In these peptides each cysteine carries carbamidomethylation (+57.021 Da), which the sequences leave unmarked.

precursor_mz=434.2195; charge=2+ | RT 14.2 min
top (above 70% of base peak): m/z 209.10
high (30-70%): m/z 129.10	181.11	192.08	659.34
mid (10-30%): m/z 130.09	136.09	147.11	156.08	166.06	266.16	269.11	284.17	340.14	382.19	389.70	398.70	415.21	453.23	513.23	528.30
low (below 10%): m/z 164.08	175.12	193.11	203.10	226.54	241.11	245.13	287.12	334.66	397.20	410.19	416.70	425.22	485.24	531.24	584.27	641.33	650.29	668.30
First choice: AHMIMHK
ID confidence: firm
PTMs: none; Protein match: 3-oxoacyl-(Acyl-carrier-protein) synthase III (Ferpe_0636, H9UB72); Residues whose order the peaks leave open: none
Peak assignments:
| m/z | ion |
|---|---|
| 129.10 | y(1)-H2O |
| 130.09 | y(1)-NH3 |
| 147.11 | y(1) |
| 181.11 | a(2) |
| 209.10 | b(2) |
| 241.11 | internal HM-CO |
| 245.13 | internal MI |
| 266.16 | y(2)-H2O |
| 269.11 | internal HM |
| 284.17 | y(2) |
| 340.14 | b(3) |
| 382.19 | internal HMI |
| 397.20 | y(3)-H2O |
| 398.70 | y(6)^2+ |
| 415.21 | y(3) |
| 453.23 | b(4) |
| 513.23 | internal HMIM |
| 528.30 | y(4) |
| 584.27 | b(5) |
| 659.34 | y(5) |

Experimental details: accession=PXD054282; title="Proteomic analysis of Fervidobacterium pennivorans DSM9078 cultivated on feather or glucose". organism=Fervidobacterium pennivorans DSM 9078. Sample details: strain: DSM 9078; genome: CP003260. Proteolysis: trypsin. Which instrument? Orbitrap Exploris 480.